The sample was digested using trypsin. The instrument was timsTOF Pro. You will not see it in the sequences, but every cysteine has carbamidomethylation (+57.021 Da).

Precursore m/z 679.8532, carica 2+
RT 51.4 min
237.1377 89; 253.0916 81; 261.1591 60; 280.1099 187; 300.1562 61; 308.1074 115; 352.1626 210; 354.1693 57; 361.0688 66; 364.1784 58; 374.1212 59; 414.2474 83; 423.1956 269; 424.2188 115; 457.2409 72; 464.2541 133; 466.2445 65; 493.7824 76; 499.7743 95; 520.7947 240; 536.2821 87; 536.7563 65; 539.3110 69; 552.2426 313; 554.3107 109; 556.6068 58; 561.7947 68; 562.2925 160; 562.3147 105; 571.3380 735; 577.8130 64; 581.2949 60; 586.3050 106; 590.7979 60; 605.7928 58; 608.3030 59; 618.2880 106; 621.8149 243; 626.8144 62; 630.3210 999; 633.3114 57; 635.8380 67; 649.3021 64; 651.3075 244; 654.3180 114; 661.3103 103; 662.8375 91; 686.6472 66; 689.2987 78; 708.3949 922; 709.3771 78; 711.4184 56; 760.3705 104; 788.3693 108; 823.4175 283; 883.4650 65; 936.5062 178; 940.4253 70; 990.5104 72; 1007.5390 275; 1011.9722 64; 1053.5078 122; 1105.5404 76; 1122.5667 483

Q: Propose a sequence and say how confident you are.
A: VHDALDHPWLR
Confidence: firm

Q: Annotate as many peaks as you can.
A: 237.1377 = b_2, 253.0916 = internal-HD, 300.1562 = internal-DAL, 352.1626 = b_3, 423.1956 = b_4, 536.2821 = b_5, 554.3107 = y_4-17, 561.7947 = y_9^2+, 571.3380 = y_4, 621.8149 = y_10-17^2+, 630.3210 = y_10^2+, 633.3114 = b_6-18, 651.3075 = b_6, 708.3949 = y_5, 760.3705 = a_7, 788.3693 = b_7, 823.4175 = y_6, 936.5062 = y_7, 990.5104 = y_8-17, 1007.5390 = y_8, 1053.5078 = b_9-18, 1105.5404 = y_9-17, 1122.5667 = y_9

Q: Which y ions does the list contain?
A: y4, y5, y6, y7, y8, y9 and y10.

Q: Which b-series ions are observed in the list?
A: b2, b3, b4, b5, b6 and b7.

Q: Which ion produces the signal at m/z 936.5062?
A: m/z 936.5062: y_7, the last 7 residues (LDHPWLR), charge 1+.